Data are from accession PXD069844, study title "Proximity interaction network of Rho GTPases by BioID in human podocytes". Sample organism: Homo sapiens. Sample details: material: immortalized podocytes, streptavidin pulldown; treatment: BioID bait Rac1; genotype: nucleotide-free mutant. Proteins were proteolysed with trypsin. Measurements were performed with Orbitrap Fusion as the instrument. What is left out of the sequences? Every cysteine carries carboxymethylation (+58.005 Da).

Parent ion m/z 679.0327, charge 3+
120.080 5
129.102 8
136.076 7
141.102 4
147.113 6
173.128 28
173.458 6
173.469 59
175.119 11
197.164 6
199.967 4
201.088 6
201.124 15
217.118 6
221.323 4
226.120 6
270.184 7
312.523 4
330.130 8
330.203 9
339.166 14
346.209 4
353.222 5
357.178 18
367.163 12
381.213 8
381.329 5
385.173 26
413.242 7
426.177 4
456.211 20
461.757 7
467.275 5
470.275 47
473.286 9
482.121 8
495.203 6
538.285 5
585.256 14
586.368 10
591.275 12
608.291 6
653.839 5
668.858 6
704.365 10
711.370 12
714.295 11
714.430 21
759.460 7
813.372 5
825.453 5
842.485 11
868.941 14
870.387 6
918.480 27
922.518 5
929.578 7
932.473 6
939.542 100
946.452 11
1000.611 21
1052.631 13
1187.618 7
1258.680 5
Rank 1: [Gln->pyro-Glu]-QSSVAEEVGLLPQQIQAVR (99%)
Mods: cyclisation to pyroglutamate on the N-terminus | Calculated mass: 2034.0746 Da | Precursor error: +0.8 ppm | Protein: SUN domain-containing protein 2 (SUN2, Q9UH99) | Taxon: Homo sapiens | Neutral mass: 2034.076 Da
Fragment ions: 175.119 is y1; 473.286 is y4; 586.368 is y5; 714.430 is y6; 842.485 is y7; 939.542 is y8; 470.275 is y8++; 1052.631 is y9; 385.173 is b4; 456.211 is b5; 585.256 is b6; 714.295 is b7; 813.372 is b8; 870.387 is b9; 825.453 is y7-NH3; 922.518 is y8-NH3; 461.757 is y8-NH3++; 367.163 is b4-H2O; 357.178 is a4; 201.088 is AE internal; 226.120 is PQ internal; 270.184 is VGL internal; 330.130 is AEE internal